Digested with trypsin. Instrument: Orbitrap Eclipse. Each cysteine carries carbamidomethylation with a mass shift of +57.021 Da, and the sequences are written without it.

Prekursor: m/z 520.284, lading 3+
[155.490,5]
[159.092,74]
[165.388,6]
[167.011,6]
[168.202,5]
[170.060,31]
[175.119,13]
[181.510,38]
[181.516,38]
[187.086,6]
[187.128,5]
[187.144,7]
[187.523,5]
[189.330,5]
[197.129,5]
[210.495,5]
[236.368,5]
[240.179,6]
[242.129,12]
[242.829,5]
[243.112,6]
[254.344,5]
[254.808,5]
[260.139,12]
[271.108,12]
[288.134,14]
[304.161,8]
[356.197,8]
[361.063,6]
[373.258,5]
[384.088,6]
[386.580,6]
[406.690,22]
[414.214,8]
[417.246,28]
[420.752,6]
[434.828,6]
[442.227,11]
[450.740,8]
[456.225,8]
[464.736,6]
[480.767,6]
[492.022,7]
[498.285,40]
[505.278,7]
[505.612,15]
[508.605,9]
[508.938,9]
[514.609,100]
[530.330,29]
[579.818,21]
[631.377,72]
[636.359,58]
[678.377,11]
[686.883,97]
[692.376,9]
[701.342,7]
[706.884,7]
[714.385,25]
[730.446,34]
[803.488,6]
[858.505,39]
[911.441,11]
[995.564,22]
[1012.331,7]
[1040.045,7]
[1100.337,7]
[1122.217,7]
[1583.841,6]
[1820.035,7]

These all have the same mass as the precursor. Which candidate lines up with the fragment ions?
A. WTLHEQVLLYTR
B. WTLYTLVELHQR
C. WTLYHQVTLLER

Option: C; peptide: WTLYHQVTLLER. Matched fragment ions of the b and y series: 5 for A, 7 for B and 15 for C.

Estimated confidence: almost certain
Assigned peaks: 175.119 (y1), 304.161 (y2), 417.246 (y3), 530.330 (y4), 631.377 (y5), 730.446 (y6), 858.505 (y7), 995.564 (y8), 498.285 (y8++), 579.818 (y9++), 636.359 (y10++), 686.883 (y11++), 288.134 (b2), 701.342 (b5), 464.736 (b7++), 420.752 (y7-H2O++), 406.690 (b6-NH3++), 911.441 (b7-NH3), 456.225 (b7-NH3++), 260.139 (a2), 514.609 (precursor-NH3+++), 414.214 (int. LYH), 159.092 (immonium W)